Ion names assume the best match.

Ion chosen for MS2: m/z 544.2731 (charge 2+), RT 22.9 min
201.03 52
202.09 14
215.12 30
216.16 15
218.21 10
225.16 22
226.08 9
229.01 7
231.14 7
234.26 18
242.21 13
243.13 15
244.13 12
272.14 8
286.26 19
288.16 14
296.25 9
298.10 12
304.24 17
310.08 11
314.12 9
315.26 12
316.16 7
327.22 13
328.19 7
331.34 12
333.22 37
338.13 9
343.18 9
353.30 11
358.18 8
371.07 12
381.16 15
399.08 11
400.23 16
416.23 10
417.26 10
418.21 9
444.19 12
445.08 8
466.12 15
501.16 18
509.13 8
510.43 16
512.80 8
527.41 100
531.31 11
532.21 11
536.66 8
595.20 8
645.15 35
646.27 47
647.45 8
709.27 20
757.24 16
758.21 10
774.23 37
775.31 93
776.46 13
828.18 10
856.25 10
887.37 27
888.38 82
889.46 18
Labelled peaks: 304.24 = y2 +ER | 417.26 = y3 +L | 531.31 = y4 +N | 645.15 = y5 +N | 774.23 = y6 +E | 887.37 = y7 +I | 444.19 = y7++ | 509.13 = y8++ +E | 201.03 = b2 +AE | 314.12 = b3 +I
ID: AEIENNLER
Posterior probability: 99%
Chemical formula: C44H74N14O18 | Theoretical neutral mass: 1086.5306 Da | Intensity explained: 18% | Bond coverage: 7 of 8 | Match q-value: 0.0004 | Protein: Protein translocase subunit SecA (secA, P28366) | Precursor neutral mass: 1086.532 Da | Residues whose order the peaks leave open: E8-R9

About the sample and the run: Sample: Bacillus subtilis subsp. subtilis NCIB 3610 = ATCC 6051 = DSM 10. Sample details: strain: NCIB 3610; material: pellicle biofilm cells; time: 28 h. Cleaved with trypsin. Ions fragmented via HCD. Fragment tolerance: 0.5 m/z.